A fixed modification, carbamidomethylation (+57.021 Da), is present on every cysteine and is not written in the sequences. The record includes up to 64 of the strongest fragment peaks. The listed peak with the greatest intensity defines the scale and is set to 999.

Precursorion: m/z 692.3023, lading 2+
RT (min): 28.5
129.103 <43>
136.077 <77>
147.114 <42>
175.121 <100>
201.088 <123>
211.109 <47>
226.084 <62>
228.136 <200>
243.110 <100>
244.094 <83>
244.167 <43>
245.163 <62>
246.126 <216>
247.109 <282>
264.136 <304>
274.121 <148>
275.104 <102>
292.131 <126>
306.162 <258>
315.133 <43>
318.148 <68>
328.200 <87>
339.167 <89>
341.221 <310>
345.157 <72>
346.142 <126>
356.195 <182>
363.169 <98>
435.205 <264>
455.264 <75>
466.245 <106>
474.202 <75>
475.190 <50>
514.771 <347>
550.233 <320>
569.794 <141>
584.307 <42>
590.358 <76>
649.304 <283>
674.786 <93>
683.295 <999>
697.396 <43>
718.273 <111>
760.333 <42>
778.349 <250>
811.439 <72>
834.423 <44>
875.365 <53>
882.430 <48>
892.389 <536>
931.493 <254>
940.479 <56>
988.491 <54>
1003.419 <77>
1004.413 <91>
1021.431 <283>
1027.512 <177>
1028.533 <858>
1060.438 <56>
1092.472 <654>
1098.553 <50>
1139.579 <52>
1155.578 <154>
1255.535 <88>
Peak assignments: 136.077 (imm Y), 175.121 (y1), 201.088 (int AE), 226.084 (int EN-H2O), 244.094 (int EN), 264.136 (a2), 274.121 (b2-H2O), 275.104 (b2-NH3), 292.131 (b2), 306.162 (y2), 315.133 (int AEN), 345.157 (b3-H2O), 346.142 (b3-NH3), 363.169 (b3), 435.205 (y3), 474.202 (b4-H2O), 475.190 (b4-NH3), 550.233 (y4), 649.304 (y5), 683.295 (parent-H2O^2), 718.273 (b6-NH3), 760.333 (y6-H2O), 778.349 (y6), 875.365 (y7-NH3), 892.389 (y7), 1003.419 (y8-H2O), 1004.413 (y8-NH3), 1021.431 (y8), 1060.438 (b9-H2O), 1092.472 (y9), 1255.535 (y10)
Candidate peptides:
* QYAENEVDEMR: 99%
Protein match: Cytoplasmic dynein 2 light intermediate chain 1 (DYNC2LI1, Q8TCX1)
Organism: Homo sapiens
Neutral mass: 1382.590 Da
Order taken from the database: none

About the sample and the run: This one is from Homo sapiens. Peptide fragmentation: HCD.